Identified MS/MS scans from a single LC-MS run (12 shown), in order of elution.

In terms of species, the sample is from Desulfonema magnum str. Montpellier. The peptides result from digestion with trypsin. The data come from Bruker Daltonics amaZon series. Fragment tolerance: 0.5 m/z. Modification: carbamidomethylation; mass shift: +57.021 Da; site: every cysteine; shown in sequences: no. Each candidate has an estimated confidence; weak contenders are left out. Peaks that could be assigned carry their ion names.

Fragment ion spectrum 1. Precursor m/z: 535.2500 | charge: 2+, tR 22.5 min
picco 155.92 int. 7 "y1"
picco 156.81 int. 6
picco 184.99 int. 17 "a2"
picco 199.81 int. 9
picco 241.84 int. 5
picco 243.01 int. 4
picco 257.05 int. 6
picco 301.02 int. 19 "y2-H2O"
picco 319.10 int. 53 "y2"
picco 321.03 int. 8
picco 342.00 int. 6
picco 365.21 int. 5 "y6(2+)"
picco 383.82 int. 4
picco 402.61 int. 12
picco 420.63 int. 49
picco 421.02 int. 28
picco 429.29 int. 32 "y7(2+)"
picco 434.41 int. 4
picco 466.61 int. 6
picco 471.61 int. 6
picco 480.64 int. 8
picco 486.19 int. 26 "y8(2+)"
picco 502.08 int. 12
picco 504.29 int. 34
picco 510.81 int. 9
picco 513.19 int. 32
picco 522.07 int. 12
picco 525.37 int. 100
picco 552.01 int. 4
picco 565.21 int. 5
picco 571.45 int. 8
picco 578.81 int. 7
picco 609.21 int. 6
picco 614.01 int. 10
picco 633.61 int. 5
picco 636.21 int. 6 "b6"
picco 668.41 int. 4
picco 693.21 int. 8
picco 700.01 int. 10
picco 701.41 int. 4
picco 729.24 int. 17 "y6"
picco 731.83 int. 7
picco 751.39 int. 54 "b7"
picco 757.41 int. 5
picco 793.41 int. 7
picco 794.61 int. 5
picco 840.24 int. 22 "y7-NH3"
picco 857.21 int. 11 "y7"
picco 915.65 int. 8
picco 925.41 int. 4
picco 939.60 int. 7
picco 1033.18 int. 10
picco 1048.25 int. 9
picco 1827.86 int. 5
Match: VIQGTHDYH
Posterior probability: 99%
Next best: nothing close
Theoretical neutral mass: 1068.4989 Da
Share of listed intensity explained: 35%
Species: Desulfonema magnum

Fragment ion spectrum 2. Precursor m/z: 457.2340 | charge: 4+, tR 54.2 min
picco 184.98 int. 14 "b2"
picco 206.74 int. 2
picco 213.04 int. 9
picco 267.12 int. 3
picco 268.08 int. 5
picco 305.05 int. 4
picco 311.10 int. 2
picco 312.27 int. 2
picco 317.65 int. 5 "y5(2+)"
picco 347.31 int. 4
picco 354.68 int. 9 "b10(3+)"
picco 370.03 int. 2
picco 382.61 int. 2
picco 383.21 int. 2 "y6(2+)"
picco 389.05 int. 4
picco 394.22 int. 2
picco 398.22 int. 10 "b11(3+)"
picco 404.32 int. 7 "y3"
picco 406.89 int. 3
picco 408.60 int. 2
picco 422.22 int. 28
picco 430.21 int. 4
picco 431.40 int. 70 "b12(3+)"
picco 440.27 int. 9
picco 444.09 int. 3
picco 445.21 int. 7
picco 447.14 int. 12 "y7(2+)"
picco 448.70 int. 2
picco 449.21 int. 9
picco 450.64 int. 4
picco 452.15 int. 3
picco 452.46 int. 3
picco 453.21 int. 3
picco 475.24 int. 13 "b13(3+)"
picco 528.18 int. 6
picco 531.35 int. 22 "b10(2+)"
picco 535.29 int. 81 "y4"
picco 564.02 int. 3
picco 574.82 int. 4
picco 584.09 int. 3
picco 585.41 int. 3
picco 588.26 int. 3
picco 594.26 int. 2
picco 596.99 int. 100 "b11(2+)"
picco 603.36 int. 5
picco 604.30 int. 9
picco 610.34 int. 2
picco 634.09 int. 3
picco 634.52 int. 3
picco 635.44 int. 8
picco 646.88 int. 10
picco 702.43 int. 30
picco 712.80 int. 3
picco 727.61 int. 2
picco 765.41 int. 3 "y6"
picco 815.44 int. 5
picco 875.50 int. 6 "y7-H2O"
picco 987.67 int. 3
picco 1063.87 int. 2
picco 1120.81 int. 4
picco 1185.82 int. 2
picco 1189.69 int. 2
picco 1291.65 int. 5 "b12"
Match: IAKDDHPGVQMVMEQK
Posterior probability: 90%
Next best: nothing close
Theoretical neutral mass: 1824.8862 Da
Share of listed intensity explained: 60%
Species: Desulfonema magnum

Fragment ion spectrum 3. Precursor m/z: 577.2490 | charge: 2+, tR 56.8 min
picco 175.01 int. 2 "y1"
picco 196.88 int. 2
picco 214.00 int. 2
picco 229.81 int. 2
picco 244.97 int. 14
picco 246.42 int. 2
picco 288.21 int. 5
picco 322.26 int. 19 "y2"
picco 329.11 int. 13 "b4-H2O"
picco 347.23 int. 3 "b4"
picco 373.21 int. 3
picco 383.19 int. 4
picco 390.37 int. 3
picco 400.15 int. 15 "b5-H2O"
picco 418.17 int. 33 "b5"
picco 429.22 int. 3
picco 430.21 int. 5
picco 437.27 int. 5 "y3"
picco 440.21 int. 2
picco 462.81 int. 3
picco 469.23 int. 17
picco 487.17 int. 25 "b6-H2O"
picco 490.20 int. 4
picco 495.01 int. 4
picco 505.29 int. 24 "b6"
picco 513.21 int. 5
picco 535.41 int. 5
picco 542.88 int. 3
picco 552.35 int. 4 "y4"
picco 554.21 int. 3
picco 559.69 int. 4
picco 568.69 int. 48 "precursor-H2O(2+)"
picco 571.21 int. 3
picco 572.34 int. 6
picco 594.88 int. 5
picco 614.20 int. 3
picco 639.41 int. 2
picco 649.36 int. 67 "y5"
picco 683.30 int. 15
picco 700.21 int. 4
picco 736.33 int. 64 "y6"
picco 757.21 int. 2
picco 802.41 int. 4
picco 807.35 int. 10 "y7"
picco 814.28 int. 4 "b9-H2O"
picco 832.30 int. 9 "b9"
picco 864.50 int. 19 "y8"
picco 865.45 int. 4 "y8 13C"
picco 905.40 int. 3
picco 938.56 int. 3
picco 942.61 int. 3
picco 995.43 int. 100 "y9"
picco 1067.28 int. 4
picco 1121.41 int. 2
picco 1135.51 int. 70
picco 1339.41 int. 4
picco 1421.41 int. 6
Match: SAMGASPDDFR
Posterior probability: 99%
Next best: nothing close
Theoretical neutral mass: 1152.4870 Da
Share of listed intensity explained: 67%
Species: Desulfonema magnum

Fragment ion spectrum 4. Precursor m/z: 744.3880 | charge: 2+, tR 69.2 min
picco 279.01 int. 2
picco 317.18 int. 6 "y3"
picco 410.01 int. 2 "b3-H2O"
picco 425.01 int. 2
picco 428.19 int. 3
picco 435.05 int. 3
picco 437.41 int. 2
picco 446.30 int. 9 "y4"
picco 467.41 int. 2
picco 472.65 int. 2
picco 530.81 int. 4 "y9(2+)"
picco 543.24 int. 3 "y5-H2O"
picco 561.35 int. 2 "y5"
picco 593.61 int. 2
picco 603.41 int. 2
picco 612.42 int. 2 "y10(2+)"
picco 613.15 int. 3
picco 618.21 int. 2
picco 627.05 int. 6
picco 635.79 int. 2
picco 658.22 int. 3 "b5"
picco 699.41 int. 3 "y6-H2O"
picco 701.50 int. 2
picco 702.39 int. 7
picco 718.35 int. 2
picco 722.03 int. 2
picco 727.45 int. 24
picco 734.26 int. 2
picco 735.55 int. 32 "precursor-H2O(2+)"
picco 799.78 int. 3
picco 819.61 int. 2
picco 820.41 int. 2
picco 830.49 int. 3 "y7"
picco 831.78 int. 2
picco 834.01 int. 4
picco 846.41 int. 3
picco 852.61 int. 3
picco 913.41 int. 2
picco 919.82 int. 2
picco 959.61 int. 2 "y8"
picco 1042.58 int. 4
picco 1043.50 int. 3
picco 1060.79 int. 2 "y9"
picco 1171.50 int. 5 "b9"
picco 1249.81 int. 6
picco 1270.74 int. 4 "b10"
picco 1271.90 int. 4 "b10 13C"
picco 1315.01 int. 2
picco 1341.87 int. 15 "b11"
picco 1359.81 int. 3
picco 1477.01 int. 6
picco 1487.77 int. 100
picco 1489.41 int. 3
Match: YTYTELRDEVAK
Posterior probability: 99%
Next best: nothing close
Theoretical neutral mass: 1486.7304 Da
Share of listed intensity explained: 32%

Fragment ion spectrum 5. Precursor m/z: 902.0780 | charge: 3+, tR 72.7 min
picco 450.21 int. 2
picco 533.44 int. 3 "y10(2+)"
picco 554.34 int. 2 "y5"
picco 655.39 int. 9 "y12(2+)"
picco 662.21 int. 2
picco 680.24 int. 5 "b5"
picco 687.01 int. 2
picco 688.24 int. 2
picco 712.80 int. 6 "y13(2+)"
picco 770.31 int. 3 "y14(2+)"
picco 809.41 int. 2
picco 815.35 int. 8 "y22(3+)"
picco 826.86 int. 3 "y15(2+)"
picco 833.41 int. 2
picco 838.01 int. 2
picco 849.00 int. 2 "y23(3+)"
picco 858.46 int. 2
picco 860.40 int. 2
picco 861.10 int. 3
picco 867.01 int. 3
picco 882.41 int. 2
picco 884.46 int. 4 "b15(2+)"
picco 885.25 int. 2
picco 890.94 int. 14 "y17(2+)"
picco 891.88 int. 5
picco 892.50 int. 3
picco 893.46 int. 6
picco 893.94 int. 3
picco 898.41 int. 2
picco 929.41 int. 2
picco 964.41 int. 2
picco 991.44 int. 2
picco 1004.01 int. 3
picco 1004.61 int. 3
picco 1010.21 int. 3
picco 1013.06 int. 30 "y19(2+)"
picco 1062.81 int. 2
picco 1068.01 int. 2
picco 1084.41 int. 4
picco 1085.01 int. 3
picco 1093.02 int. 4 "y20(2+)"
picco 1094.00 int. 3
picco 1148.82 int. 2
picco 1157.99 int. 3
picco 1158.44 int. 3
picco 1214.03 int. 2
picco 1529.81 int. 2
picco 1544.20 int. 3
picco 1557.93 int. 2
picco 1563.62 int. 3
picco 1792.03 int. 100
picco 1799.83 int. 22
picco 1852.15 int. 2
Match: CTEECPFGALDDDEKGTPKPNPAR
Posterior probability: 99%
Next best: nothing close
Theoretical neutral mass: 2703.1905 Da
Share of listed intensity explained: 30%
Species: Desulfonema magnum

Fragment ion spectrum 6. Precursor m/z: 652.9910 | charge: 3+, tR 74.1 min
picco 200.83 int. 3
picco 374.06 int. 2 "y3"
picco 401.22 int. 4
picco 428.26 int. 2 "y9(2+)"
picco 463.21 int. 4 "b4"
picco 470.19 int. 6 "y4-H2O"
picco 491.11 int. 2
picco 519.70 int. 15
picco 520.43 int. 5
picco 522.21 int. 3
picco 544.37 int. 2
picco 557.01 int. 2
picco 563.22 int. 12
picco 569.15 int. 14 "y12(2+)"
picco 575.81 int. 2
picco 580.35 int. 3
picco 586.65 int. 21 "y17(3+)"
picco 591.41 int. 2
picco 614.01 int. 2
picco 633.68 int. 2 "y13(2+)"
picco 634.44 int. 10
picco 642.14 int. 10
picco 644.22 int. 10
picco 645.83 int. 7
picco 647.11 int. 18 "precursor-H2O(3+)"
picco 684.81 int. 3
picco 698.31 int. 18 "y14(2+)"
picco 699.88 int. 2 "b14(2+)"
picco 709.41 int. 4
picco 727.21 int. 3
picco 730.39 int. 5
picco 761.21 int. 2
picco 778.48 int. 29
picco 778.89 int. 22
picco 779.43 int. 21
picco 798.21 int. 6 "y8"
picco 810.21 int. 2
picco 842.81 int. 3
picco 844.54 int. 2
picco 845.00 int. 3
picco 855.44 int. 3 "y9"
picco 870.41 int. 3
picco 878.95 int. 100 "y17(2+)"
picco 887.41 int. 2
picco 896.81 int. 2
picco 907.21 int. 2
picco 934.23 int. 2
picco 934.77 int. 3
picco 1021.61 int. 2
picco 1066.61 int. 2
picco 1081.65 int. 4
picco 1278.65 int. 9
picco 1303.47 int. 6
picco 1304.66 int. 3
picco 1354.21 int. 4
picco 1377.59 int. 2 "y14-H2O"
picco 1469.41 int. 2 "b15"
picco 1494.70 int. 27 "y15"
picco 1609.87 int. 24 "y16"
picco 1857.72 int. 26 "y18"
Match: VTFDVEEGPKGPAAANVQK
Posterior probability: 99%
Next best: nothing close
Theoretical neutral mass: 1955.9953 Da
Share of listed intensity explained: 54%
Species: Desulfonema magnum

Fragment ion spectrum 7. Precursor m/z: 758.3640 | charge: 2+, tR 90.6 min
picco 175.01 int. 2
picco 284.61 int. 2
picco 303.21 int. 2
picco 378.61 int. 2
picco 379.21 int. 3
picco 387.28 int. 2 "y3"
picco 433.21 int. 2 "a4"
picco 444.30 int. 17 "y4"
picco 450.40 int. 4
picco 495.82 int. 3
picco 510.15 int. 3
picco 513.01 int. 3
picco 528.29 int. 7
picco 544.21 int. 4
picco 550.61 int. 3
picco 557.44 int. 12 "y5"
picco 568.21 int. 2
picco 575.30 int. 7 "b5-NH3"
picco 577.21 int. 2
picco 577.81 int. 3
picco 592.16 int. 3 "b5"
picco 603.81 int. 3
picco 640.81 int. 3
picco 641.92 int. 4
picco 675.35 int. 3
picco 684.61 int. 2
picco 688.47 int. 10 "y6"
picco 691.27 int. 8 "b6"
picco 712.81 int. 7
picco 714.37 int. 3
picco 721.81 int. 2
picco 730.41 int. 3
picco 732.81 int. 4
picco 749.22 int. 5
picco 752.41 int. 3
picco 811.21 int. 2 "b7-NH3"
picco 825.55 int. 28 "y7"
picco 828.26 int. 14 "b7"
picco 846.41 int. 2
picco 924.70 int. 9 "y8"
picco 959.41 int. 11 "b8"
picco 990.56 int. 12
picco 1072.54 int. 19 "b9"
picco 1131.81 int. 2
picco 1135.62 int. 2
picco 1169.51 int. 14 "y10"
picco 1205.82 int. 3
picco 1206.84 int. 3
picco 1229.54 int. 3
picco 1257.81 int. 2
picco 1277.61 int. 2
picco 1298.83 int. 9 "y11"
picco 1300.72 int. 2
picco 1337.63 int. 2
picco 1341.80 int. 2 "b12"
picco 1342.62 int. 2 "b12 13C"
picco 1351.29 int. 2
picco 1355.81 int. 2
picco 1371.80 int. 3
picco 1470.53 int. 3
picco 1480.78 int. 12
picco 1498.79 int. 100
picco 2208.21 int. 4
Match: GCENMVHMIGVIR
Posterior probability: 99%
Next best: nothing close
Theoretical neutral mass: 1514.7156 Da
Share of listed intensity explained: 41%
Species: Desulfonema magnum

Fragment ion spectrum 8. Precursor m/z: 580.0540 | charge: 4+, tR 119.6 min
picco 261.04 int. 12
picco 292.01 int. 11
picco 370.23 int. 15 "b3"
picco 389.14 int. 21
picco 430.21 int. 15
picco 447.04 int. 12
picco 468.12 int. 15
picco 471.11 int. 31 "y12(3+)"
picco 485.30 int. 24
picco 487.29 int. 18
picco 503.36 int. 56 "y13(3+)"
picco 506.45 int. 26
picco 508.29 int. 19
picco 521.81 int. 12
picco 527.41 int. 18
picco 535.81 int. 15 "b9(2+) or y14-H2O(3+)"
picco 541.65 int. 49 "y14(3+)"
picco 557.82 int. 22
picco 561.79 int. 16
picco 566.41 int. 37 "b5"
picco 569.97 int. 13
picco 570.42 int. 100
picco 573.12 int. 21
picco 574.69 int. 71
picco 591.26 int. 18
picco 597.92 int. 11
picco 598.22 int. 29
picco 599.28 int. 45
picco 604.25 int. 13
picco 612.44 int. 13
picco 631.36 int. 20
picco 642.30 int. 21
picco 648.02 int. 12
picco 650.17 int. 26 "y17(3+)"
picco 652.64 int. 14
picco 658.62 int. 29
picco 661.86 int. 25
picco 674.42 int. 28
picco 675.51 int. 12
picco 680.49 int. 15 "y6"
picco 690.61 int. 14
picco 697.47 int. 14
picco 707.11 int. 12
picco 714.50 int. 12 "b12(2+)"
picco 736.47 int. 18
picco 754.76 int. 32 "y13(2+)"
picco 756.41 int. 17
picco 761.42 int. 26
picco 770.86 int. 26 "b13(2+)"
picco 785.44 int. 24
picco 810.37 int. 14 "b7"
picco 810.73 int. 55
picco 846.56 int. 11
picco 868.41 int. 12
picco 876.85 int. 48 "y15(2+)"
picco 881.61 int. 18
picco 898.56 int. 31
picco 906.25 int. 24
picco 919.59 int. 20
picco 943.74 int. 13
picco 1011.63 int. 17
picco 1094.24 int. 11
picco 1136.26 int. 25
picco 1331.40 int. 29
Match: KQLPVEDPYEDLIPPVIHSK
Posterior probability: 98%
Next best: nothing close
Theoretical neutral mass: 2316.2365 Da
Share of listed intensity explained: 25%
Species: Desulfonema magnum

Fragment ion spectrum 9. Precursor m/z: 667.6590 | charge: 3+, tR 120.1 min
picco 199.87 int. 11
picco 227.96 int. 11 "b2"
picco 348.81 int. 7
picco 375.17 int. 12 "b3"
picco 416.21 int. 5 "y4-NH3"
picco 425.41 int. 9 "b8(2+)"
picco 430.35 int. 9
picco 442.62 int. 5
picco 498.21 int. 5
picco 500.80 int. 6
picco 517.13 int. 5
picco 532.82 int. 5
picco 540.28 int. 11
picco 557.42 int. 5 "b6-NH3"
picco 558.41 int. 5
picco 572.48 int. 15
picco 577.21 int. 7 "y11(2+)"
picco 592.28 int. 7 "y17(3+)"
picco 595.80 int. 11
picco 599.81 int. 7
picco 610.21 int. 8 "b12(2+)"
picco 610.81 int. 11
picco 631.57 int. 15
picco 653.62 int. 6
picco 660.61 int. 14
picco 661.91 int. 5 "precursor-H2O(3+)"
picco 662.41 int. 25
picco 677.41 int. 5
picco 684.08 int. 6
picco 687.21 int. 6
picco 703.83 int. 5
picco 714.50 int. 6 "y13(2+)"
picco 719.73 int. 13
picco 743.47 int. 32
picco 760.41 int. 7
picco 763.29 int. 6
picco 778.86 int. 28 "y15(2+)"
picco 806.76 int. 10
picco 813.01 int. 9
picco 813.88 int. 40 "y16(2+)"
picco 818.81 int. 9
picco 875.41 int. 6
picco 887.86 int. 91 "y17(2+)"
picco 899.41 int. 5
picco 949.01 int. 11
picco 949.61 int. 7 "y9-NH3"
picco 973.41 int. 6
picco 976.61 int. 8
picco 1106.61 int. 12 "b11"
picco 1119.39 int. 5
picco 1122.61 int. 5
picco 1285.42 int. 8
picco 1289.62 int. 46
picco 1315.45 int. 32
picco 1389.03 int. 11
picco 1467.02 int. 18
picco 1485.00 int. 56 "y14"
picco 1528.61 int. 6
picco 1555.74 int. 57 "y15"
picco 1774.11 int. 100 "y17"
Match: NIFAAGDCADALHLVTGQK
Posterior probability: 90%
Next best: nothing close
Theoretical neutral mass: 1999.9786 Da
Share of listed intensity explained: 51%
Species: Desulfonema magnum

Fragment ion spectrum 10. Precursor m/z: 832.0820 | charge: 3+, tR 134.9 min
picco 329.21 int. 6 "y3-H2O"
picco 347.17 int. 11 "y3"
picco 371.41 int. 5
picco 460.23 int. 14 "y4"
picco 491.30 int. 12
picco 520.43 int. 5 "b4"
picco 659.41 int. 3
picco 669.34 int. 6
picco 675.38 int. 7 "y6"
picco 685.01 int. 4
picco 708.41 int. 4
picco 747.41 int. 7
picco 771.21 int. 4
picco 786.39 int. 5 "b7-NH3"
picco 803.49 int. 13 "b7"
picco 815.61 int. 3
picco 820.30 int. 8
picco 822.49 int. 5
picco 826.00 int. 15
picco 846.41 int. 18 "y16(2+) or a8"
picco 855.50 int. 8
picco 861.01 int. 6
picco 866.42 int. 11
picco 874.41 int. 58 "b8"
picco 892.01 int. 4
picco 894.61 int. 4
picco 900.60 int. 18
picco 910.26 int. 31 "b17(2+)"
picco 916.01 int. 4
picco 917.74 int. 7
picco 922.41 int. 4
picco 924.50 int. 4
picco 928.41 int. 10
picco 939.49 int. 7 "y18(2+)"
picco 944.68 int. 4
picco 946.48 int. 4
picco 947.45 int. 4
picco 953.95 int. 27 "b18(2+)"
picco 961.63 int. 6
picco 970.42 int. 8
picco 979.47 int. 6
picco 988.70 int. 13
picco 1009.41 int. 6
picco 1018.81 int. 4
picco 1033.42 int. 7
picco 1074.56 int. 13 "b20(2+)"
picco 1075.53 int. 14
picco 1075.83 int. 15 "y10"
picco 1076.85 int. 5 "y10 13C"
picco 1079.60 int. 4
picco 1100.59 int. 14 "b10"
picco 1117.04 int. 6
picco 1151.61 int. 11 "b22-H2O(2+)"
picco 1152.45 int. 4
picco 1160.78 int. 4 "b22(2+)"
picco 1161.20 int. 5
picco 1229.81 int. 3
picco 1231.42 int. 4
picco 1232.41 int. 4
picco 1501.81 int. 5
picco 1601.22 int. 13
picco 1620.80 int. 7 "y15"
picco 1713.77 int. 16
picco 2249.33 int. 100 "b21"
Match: EYLNPGEAPEATFTVEASQITAR
Posterior probability: 90%
Next best: nothing close
Theoretical neutral mass: 2493.2023 Da
Share of listed intensity explained: 56%
Species: Desulfonema magnum

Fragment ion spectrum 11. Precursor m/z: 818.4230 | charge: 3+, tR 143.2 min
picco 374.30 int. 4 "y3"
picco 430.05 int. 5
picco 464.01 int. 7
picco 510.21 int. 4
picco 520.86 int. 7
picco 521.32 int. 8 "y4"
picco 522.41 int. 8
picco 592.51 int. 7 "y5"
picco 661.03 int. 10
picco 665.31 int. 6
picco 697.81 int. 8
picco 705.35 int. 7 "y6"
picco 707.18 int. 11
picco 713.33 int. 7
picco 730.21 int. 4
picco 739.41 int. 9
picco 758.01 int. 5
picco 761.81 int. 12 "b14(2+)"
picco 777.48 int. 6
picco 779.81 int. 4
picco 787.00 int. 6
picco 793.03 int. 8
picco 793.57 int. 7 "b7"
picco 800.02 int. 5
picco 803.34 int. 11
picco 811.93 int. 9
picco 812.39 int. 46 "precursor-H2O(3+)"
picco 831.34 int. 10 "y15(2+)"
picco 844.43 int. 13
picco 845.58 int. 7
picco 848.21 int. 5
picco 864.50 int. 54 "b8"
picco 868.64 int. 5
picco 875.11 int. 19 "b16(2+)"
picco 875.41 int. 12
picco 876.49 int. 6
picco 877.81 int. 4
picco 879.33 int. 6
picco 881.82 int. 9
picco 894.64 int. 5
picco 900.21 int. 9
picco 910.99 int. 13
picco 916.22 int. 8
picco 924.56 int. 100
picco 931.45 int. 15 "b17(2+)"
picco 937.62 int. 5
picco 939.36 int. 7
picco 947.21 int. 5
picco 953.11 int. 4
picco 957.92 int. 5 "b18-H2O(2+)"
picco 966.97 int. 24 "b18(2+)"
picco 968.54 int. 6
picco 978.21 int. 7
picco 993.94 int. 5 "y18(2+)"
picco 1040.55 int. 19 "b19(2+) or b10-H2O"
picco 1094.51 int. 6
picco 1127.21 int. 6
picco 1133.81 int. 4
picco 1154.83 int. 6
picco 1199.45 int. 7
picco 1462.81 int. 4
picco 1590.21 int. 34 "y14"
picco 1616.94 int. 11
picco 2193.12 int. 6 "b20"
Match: SNEHLLVAPPDTCSQVLAFLNK
Posterior probability: 90%
Next best: nothing close
Theoretical neutral mass: 2452.2420 Da
Share of listed intensity explained: 40%
Species: Desulfonema magnum

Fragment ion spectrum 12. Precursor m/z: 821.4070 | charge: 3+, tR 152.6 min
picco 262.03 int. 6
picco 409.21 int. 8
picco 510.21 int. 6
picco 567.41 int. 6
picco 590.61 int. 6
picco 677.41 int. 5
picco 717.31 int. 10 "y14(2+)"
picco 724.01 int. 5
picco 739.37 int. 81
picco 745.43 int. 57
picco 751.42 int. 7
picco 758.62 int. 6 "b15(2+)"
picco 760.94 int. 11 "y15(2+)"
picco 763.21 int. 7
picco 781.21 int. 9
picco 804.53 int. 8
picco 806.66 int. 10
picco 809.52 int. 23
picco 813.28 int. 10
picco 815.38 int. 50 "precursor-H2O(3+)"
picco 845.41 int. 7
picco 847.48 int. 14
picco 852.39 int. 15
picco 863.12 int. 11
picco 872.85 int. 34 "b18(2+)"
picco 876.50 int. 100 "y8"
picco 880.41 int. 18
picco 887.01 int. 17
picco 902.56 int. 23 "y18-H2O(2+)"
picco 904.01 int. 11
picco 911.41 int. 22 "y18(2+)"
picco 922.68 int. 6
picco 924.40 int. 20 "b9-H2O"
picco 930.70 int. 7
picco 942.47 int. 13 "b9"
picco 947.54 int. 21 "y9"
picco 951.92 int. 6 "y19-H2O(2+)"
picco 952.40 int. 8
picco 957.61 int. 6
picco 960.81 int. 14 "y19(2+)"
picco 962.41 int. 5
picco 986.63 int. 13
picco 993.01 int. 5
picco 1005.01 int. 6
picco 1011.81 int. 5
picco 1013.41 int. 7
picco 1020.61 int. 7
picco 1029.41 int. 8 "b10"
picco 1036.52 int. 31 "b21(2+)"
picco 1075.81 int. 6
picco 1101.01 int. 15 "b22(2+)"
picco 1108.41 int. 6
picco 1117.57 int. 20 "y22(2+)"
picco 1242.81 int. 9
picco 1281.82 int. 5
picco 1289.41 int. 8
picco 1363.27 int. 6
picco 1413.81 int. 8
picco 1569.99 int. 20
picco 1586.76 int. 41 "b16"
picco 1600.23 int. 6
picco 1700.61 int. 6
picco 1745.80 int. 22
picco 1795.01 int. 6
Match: DIPESVTEASAAACLAGTDIVESR
Posterior probability: 90%
Next best: nothing close
Theoretical neutral mass: 2461.1642 Da
Share of listed intensity explained: 46%
Species: Desulfonema magnum